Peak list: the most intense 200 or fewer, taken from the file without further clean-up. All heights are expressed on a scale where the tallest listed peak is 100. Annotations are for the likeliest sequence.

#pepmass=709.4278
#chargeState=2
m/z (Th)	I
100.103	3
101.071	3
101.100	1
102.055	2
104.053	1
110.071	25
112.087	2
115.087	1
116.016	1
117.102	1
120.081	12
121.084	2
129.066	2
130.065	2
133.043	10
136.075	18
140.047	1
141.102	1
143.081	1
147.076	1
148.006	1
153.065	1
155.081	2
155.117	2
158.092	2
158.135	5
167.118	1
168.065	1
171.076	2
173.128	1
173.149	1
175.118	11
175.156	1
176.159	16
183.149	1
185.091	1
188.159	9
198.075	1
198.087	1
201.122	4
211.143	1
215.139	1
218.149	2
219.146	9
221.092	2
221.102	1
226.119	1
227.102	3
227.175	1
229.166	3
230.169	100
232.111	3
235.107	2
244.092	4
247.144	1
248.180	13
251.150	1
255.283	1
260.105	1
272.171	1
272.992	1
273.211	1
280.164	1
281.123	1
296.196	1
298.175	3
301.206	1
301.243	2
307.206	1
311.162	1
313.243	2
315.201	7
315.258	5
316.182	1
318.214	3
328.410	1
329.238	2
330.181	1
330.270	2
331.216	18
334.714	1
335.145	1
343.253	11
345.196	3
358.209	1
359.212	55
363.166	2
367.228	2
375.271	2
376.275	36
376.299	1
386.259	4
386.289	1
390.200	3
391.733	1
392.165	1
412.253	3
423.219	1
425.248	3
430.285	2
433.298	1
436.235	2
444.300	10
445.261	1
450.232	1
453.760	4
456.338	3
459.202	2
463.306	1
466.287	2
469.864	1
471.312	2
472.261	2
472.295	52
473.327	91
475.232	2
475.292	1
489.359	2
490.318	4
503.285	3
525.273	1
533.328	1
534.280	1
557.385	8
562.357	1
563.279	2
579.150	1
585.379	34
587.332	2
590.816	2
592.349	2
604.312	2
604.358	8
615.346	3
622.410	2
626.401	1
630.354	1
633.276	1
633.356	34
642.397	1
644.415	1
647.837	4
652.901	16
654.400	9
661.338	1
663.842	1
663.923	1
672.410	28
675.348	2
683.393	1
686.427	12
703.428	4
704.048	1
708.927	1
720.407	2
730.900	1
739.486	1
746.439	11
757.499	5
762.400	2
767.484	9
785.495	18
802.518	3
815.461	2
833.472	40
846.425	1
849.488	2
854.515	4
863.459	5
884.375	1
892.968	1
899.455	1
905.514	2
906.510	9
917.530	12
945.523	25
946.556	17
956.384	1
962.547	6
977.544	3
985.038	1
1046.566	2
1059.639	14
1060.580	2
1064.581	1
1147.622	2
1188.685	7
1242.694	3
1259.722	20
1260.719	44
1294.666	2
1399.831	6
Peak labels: cleaved tag = 230.169, y2 = 473.327, b1 = 359.212, b2 = 472.295, y5 = 833.472, y1 = 376.275, b3 = 585.379, y3 = 633.356, b4 = 672.410, b6 = 945.523, b5 = 785.495, a1 = 331.216, y6 = 946.556, y7 = 1059.639, a6 = 917.530, y4 = 746.439, a2 = 444.300, imm(C(cam)) = 133.043, b5-H2O = 767.484, b4-H2O = 654.400, a3 = 557.385, a5 = 757.499, internal IS = 201.122, y3-H2O = 615.346, y5-H2O = 815.461, imm(E) = 102.055, a4 = 644.415, internal LI = 227.175, internal IS-CO = 173.128
Rank 1: [+229.1629]-ELISLC[+57.0215]PK[+229.1629]
Reliability: 99%
Could also be: none
Modifications: a TMT 6/10/11-plex tag on the N-terminus, carbamidomethylation on C6 and a TMT 6/10/11-plex tag on K8
Elemental formula: C58[13C]8H114N12[15N]2O17S
Error: -0.4 ppm
Share of listed intensity explained: 56%
Organism: Nematostella vectensis
Precursor neutral mass: 1416.841 Da

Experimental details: The sample originates from Nematostella vectensis. Sample details: material: decellularized mesoglea (extracellular matrix). Protein digestion was performed with trypsin. Spectra were acquired on Q Exactive.